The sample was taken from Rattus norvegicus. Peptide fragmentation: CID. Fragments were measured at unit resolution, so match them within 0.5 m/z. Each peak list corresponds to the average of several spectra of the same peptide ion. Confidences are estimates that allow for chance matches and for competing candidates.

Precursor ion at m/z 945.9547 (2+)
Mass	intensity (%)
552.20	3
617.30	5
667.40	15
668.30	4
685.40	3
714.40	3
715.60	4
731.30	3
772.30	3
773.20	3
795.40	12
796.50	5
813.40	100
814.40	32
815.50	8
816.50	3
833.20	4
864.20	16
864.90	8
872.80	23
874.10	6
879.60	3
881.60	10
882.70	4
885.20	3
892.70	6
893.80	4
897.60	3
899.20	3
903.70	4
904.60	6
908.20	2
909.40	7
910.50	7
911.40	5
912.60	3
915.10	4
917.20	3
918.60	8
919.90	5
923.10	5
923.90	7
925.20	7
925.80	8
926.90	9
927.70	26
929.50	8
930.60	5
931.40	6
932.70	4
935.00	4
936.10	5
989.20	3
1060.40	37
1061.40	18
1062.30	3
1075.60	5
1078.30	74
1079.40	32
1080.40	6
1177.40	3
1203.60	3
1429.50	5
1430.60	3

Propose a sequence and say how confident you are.
EFANPEKFDPGHFLDK (prob. 99%)

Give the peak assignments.
813.40: y7 | 1075.60: y9 | 1203.60: y10 | 881.60: y15^2 | 1078.30: b9 | 795.40: y7-H2O | 1060.40: b9-H2O | 814.40: y7 13C | 1061.40: b9-H2O 13C | 1079.40: b9 13C

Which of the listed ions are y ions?
y7, y9, y10 and y15.

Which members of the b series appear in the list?
b9.

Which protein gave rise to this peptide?
Cytochrome P450 2C23 (Cyp2c23, P24470), residues 404 to 419.